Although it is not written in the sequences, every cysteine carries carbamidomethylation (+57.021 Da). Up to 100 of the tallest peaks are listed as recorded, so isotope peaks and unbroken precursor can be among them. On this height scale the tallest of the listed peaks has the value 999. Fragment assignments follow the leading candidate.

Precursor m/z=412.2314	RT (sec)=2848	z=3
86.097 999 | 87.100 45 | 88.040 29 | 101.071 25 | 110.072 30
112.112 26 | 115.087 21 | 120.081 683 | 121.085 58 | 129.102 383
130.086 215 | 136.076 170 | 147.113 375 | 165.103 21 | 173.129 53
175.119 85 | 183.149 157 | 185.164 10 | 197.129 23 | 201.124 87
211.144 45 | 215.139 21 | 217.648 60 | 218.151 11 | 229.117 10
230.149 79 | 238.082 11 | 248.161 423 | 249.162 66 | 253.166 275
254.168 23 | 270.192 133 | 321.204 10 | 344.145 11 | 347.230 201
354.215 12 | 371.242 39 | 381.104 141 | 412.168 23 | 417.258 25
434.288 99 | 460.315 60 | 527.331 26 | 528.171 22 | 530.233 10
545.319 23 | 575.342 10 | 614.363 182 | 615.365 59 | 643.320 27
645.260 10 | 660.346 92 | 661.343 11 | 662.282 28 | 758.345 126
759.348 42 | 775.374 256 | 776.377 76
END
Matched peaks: imm(L/I) = 86.097, imm(L/I) iso1 = 87.100, imm(D) = 88.040, imm(Q) = 101.071, imm(F) = 120.081, imm(F) iso1 = 121.085, y1-H2O = 129.102, y1-NH3 = 130.086, y1 = 147.113, int VT-CO = 173.129, int VT = 201.124, int DL = 229.117, y2-H2O = 230.149, y2 = 248.161, y2 iso1 = 249.162, b2-NH3 = 253.166, b2-NH3 iso1 = 254.168, b2 = 270.192, int DDL = 344.145, y3 = 347.230, b3 = 417.258, y4 = 460.315, b4 = 545.319, y5 = 575.342, b5-NH3 = 643.320, b5 = 660.346, b6-NH3 = 758.345, b6-NH3 iso1 = 759.348, b6 = 775.374, b6 iso1 = 776.377
Call: IRFQDDLVTK
Chance of being right: 99%
Chemical formula: C55H91N15O17
Theoretical neutral mass: 1233.6717 Da
Precursor error: +0.5 ppm
Intensity explained: 78%
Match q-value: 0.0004
From protein: ATP synthase protein MI25 (ATP4, Q04613)
Protein's organism: Arabidopsis thaliana
Precursor neutral mass: 1233.672 Da

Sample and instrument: The sample analysed here came from Arabidopsis thaliana. For digestion, trypsin was used. The spectra were recorded on Q Exactive.